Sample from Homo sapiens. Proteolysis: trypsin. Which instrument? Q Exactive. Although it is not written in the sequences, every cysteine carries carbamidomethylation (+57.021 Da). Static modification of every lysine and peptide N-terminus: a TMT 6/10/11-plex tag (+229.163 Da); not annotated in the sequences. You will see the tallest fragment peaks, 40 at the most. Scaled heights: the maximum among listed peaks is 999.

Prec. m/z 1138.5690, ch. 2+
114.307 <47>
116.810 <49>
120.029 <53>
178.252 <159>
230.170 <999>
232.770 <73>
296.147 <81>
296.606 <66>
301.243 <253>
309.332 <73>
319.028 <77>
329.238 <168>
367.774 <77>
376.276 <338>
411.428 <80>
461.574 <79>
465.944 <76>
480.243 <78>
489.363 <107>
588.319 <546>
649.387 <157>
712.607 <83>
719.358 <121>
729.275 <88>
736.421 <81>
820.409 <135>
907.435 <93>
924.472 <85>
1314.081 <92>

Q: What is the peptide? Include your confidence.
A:
1. VGSDMTSQQEFTSCLK: secure, 99%

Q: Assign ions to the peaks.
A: 230.17: tag ion, 301.24: a_1, 329.24: b_1, 376.28: y_1, 489.36: y_2, 588.32: b_4, 649.39: y_3, 719.36: b_5, 736.42: y_4, 820.41: b_6, 907.44: b_7

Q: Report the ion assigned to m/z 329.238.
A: At m/z 329.238 the ion is b_1, which denotes the first residue (V), charge 1+.